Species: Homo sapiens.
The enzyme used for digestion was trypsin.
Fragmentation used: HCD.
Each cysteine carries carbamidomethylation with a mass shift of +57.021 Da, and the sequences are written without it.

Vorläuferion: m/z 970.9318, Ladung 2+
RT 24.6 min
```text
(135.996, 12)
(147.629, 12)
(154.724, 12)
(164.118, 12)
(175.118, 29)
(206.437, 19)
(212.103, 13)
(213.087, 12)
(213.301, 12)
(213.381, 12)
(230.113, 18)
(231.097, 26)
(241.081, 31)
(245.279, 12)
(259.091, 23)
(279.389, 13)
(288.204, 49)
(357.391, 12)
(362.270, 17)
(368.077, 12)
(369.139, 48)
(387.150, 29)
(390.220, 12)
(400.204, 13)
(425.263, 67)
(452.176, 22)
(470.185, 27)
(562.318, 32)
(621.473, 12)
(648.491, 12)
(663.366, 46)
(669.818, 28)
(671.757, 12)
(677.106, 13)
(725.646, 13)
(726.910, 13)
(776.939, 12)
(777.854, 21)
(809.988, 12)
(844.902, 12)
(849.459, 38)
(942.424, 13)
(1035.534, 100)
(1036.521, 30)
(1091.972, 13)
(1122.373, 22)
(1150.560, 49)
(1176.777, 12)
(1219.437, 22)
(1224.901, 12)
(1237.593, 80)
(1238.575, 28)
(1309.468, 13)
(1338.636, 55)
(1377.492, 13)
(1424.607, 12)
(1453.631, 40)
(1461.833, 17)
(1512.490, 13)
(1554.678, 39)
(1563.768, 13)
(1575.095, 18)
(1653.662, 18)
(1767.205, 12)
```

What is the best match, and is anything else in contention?
EEQTDTSDGESVTHHIR
ID confidence: 0.99

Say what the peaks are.
mz,ion
175.118,y1
212.103,QT-H2O internal
230.113,QT internal
231.097,a2
241.081,b2-H2O
259.091,b2
288.204,y2
369.139,b3-H2O
387.150,b3
425.263,y3
470.185,b4-H2O
562.318,y4
663.366,y5
669.818,y12++
777.854,y14++
849.459,y7
1035.534,y9
1150.560,y10
1237.593,y11
1338.636,y12
1653.662,b15